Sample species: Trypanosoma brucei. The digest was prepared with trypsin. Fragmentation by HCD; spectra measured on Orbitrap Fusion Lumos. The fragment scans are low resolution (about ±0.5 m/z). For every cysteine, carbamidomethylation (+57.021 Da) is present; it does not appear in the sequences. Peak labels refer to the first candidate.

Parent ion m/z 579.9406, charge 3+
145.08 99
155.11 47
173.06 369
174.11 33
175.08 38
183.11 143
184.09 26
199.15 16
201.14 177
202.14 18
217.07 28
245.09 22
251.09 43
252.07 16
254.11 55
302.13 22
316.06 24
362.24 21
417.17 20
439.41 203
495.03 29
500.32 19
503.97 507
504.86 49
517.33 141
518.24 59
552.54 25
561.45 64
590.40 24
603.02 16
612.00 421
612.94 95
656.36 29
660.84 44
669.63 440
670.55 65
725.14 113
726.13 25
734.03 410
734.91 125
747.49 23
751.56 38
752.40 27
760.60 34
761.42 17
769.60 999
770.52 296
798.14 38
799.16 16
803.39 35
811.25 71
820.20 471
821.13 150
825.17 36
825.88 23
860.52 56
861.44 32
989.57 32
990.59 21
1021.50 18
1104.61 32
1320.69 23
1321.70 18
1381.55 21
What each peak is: 175.08 = y1 +R | 517.33 = y5 | 439.41 = y8^2 +GFR | 503.97 = y9^2 +E | 561.45 = y10^2 +D | 612.00 = y11^2 +T | 669.63 = y12^2 +D | 734.03 = y13^2 +E | 769.60 = y14^2 +A | 201.14 = b2 +VT | 302.13 = y3-17 | 656.36 = y6-17 | 803.39 = y7-17 | 183.11 = b2-18 | 254.11 = b3-18 | 173.06 = a2 | 725.14 = y13-18^2 or y13-17^2 | 820.20 = y15^2 or y7 | 518.24 = y5 M+1
Peptide: VTAEDTDEGFRPTSGR
Posterior probability: 99%
Bonds covered: 9 of 15
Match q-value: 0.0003
Protein's organism: Trypanosoma brucei